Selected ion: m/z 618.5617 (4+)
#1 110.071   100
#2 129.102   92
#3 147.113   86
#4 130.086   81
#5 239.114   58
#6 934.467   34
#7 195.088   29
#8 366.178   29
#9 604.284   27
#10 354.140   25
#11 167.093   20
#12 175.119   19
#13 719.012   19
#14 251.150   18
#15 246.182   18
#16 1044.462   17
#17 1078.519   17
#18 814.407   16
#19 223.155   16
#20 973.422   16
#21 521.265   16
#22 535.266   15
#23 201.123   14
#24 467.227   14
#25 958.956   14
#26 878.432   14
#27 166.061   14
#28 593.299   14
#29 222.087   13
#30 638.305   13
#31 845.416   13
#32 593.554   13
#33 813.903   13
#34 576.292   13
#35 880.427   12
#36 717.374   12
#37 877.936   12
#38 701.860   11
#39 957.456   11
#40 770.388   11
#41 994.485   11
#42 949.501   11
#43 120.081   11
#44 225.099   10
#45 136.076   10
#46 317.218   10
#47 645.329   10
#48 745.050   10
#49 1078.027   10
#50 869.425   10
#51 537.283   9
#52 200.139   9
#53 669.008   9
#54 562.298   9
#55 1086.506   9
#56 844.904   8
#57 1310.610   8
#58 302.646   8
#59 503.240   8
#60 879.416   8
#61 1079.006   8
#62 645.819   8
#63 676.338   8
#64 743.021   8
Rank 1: THDLHIQSHISENRDEIEAVK
How sure: confident, 99%
Elemental formula: C104H167N33O37
Theoretical neutral mass: 2470.2201 Da
Intensity explained: 73%
Backbone bonds with an ion: 14 of 20
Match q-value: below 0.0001
Measured neutral mass: 2470.218 Da
Order taken from the database: T1-H2, S11-E12, N13-E16, I17-E18
Peak assignments: imm(H) (110.07) | y1-H2O (129.10) | y1-NH3 (130.09) | y1 (147.11) | internal IS (201.12) | internal LH-CO (223.16) | internal SH (225.10) | b2 (239.11) | y2 (246.18) | internal LH (251.15) | b5²⁺ (302.65) | y3 (317.22) | b3 (354.14) | internal HDL (366.18) | b4 (467.23) | internal HDLH (503.24) | b9²⁺ (535.27) | y9²⁺ (537.28) | a5 (576.29) | y10-NH3²⁺ (593.30) | b5 (604.28) | b16³⁺ (638.31) | y11²⁺ (645.33) | y17³⁺ (669.01) | y12²⁺ (701.86) | b6 (717.37) | b18³⁺ (719.01) | y19³⁺ (745.05) | y13²⁺ (770.39) | y14²⁺ (813.90) | y14²⁺ isotope (814.41) | b7 (845.42) | y15-NH3²⁺ (869.43) | y15²⁺ (877.94) | y15²⁺ isotope (878.43) | y16²⁺ (934.47) | y17-NH3²⁺ (994.49) | b18²⁺ (1078.03)

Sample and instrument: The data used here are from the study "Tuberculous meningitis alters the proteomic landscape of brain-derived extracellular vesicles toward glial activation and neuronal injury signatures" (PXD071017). Sample from Oryctolagus cuniculus. Recorded for this sample: material: brain-derived extracellular vesicles. Protease used: trypsin. Instrument: Orbitrap Exploris 240.